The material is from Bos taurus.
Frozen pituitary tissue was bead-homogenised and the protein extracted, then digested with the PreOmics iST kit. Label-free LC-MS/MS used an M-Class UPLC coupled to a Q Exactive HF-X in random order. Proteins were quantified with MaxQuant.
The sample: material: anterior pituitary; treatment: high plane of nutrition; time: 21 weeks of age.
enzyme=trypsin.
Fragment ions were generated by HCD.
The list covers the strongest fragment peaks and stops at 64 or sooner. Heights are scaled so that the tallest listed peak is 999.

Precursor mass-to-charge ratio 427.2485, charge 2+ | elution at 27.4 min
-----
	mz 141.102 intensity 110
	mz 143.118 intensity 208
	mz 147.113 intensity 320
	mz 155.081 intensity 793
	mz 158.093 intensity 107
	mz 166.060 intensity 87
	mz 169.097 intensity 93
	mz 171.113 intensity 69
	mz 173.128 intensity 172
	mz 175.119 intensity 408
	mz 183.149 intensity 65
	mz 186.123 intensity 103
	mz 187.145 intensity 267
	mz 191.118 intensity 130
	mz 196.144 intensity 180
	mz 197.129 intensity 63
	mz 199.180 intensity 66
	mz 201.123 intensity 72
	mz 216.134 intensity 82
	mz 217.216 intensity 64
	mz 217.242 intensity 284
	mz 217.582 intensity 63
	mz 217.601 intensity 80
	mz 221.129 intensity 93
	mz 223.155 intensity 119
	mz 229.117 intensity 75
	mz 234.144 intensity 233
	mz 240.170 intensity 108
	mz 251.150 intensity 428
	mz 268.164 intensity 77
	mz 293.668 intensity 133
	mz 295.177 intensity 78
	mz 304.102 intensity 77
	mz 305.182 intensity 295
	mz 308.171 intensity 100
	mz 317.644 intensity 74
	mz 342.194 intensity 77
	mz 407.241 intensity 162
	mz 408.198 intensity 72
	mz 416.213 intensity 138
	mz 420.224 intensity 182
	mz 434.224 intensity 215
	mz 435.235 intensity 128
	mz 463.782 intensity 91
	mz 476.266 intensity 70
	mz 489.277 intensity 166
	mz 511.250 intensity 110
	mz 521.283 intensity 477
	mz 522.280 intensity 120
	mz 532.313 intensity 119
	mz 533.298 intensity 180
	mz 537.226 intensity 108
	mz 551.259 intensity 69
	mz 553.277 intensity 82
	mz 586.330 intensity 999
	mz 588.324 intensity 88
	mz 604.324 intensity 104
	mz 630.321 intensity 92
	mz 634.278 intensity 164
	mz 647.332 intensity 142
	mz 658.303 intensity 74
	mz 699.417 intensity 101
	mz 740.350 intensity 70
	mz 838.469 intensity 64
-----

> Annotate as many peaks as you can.
m/z 586.330: y(6)
m/z 155.081: b(2)
m/z 175.119: y(1)
m/z 489.277: y(5)
m/z 293.668: y(6)^2
m/z 240.170: a(3)
m/z 158.093: y(1)-NH3
m/z 699.417: y(7)
m/z 268.164: b(3)

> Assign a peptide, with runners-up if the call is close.
GPLPSGGLR - high, 95%

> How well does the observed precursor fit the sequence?
That is an error of +0.8 ppm, since the calculated m/z is 427.2482.

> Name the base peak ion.
The ion y(6) gives the peak at m/z 586.330; it corresponds to the last 6 residues (PSGGLR), charge 1+.

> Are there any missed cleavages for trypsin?
Zero missed sites.